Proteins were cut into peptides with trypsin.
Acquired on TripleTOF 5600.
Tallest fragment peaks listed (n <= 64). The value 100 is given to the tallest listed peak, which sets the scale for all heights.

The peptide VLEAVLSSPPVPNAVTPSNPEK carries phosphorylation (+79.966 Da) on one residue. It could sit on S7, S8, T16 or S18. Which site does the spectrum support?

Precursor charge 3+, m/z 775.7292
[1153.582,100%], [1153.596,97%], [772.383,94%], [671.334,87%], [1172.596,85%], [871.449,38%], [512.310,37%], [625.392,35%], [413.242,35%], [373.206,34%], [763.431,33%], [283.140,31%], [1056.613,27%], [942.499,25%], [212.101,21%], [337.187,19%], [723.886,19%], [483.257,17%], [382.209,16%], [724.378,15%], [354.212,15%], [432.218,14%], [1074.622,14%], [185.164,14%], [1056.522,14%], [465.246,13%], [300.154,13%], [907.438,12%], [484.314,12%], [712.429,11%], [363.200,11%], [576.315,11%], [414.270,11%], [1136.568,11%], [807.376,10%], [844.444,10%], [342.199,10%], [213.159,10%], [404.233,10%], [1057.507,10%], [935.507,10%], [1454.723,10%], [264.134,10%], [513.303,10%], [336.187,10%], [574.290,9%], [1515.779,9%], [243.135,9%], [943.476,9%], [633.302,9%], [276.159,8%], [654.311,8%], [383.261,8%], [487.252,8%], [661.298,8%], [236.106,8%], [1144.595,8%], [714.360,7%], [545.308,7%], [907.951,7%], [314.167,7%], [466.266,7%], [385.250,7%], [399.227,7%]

The peptide is VLEAVLSS[+79.9663]PPVPNAVTPSNPEK; the site is S8. The ions b7 at 712.429 and y15^2 at 807.376 fit S8 and not S7. y7 at 772.383, y11 at 1153.582 and b11 at 1172.596: consistent with S8, not with T16. The signal assigned to y6 at 671.334, y7 at 772.383 and y11 at 1153.582 is compatible with S8 and not with S18.

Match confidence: 98%
Labelled peaks:
ion	m/z
a2	185.16
internal PN	212.10
b2	213.16
internal LE	243.14
y2	276.16
internal PNA	283.14
internal EAV	300.15
b3	342.20
y3	373.21
internal VPNA	382.21
b4	413.24
internal PNAVT	483.26
a5	484.31
y4	487.25
b5	512.31
y5	574.29
internal PPVPNA	576.32
b6	625.39
y6-17	654.31
y6	671.33
b7	712.43
y14^2	723.89
y7	772.38
y15^2	807.38
y8	871.45
y17^2	907.44
y9	942.50
y10	1056.52
b11-98	1074.62
y11-17	1136.57
a11	1144.60
y11	1153.58
b11	1172.60
b14	1454.72
y15-98	1515.78